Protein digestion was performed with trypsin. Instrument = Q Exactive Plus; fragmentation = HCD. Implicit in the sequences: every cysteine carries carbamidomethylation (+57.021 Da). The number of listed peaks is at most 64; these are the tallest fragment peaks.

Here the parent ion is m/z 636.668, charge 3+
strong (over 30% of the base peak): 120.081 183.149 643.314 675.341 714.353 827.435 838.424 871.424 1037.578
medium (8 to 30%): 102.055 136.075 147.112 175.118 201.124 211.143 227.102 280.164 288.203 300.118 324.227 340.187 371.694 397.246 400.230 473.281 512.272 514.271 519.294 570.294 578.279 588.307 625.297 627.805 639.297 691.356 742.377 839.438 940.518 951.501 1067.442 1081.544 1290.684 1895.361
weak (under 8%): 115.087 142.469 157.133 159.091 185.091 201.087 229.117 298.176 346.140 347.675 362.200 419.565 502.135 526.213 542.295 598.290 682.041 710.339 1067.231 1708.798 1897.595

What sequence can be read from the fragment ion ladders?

With m/z 636.668 and charge 3+, the precursor has a neutral mass of 1906.982 Da.

y ladder from the C-terminus, baseline water + proton = 19.018:
y1 175.118: +156.100 = R
y3 400.230: +225.112 = a gap, perhaps P + Q
y4 514.271: +114.041 = N
y6 714.353: +200.082 = a gap, perhaps A + E
y7 827.435: +113.082 = L/I
y8 940.518: +113.083 = L/I
y9 1037.578: +97.060 = P
Delta mass, final y ion to intact peptide (MH+): 870.41 = an unresolved gap

In the b series, reading runs from the N-terminus and begins at a proton (1.007):
b2 185.091: +184.084 = a gap, perhaps P + S
b3 298.176: +113.085 = L/I
b4 397.246: +99.070 = V
b5 512.272: +115.026 = D
b6 643.314: +131.042 = M
b7 742.377: +99.063 = V
b8 871.424: +129.047 = E
b10 1081.544: +210.120 = a gap, perhaps L/I + P

That gives [gap 184.084]LVDMVEPLL[gap 200.082]N[gap 225.112]R; these steps do not settle the rest. L stands for leucine or isoleucine, which have the same mass.

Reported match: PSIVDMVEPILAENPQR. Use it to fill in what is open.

- PS: calculated 184.085, observed 184.084
- AE: calculated 200.080, observed 200.082
- PQ: calculated 225.111, observed 225.112
The whole peptide comes to 1906.982 Da, against 1906.982 measured.

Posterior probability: 0.99
Annotation: 827.435 y7; 714.353 y6; 643.314 b6; 871.424 b8; 183.149 internal-PI-CO; 1037.578 y9; 211.143 internal-PI; 102.055 imm E; 400.230 y3; 514.271 y4; 175.118 y1; 512.272 b5; 940.518 y8; 742.377 b7; 519.294 y9(2+); 625.297 b6-H2O; 227.102 internal-EP; 324.227 internal-PIL; 340.187 internal-EPI; 1081.544 b10; 397.246 b4; 280.164 b3-H2O; 201.124 internal-SI; 346.140 internal-VDM; 185.091 b2; 201.087 internal-AE; 229.117 internal-VE; 298.176 b3